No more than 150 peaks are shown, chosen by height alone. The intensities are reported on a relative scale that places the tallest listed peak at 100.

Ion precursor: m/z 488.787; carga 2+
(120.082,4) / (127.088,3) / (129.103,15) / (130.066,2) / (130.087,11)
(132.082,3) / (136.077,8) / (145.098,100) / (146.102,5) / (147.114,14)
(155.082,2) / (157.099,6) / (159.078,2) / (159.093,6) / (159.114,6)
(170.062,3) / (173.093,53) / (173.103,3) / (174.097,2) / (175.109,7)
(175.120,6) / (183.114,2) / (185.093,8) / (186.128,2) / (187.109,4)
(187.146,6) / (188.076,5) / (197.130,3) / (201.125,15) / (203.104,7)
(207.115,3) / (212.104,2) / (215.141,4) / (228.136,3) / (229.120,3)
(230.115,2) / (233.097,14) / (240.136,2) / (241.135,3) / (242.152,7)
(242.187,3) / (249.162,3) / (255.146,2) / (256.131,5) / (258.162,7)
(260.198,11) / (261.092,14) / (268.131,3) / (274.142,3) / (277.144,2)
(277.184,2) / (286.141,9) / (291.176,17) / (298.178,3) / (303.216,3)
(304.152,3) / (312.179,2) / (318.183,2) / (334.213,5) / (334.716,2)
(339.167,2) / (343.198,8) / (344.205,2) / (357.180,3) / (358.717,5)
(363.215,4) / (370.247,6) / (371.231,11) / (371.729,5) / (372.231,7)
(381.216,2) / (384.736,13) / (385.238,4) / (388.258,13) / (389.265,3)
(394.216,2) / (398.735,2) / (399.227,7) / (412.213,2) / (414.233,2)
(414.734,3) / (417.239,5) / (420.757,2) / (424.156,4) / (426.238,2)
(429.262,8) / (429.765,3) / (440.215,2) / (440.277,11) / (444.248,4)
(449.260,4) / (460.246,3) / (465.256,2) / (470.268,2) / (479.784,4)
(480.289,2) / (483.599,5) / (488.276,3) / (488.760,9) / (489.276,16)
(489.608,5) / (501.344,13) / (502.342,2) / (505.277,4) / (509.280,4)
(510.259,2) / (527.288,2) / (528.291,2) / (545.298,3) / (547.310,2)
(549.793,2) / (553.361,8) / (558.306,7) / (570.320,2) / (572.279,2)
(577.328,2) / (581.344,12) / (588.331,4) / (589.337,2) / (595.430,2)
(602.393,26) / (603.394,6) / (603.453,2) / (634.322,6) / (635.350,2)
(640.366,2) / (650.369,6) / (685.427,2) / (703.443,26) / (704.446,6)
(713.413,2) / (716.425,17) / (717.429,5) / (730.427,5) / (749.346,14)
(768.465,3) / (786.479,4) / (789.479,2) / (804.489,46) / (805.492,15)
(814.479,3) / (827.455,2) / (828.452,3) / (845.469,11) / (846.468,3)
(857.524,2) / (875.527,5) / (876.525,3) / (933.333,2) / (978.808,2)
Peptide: TATTTIQLK
Confidence: 0.99
Runners-up: n/a
Modifications: none | Molecular formula: C42H77N11O15 | Explained intensity: 52% | Bond coverage: 8 of 8 | Protein match: Trafficking protein particle complex subunit 11 (LOC113505279, A0A7E5WSD9) | Protein positions: 828-836 | Species: Trichoplusia ni | Observed mass: 975.559 Da
Fragment annotation:
* 129.103 = y1-H2O
* 130.087 = y1-NH3
* 145.098 = a2
* 146.102 = a2 isotope
* 147.114 = y1
* 155.082 = b2-H2O
* 173.093 = b2
* 174.097 = b2 isotope
* 175.109 = internal TT-CO
* 185.093 = internal TT-H2O
* 187.146 = internal TI-CO
* 197.130 = internal TI-H2O
* 203.104 = internal TT
* 215.141 = internal TI
* 242.152 = internal IQ
* 242.187 = y2-H2O
* 256.131 = b3-H2O
* 260.198 = y2
* 274.142 = b3
* 286.141 = internal TTT-H2O
* 304.152 = internal TTT
* 343.198 = internal TIQ
* 344.205 = internal TIQ isotope
* 357.180 = b4-H2O
* 370.247 = y3-H2O
* 371.231 = y3-NH3
* 388.258 = y3
* 389.265 = y3 isotope
* 417.239 = internal TTTI
* 429.262 = y8-H2O++
* 429.765 = y8-H2O++ isotope
* 444.248 = internal TTIQ
* 479.784 = precursor-H2O++
* 480.289 = precursor-H2O++ isotope
* 501.344 = y4
* 602.393 = y5
* 603.394 = y5 isotope
* 685.427 = y6-H2O
* 703.443 = y6
* 704.446 = y6 isotope
* 786.479 = y7-H2O
* 804.489 = y7
* 805.492 = y7 isotope
* 857.524 = y8-H2O
* 875.527 = y8
* 876.525 = y8 isotope

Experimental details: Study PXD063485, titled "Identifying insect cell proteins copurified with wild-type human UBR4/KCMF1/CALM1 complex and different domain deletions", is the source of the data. This sample is of Trichoplusia ni origin. Sample details: strain: High Five cells; material: purified recombinant human UBR4/KCMF1/CALM1 complex with copurified insect proteins; extract: HisTrap affinity and size-exclusion purification. The proteins were cleaved with trypsin. Acquired on Orbitrap Exploris 480 with HCD.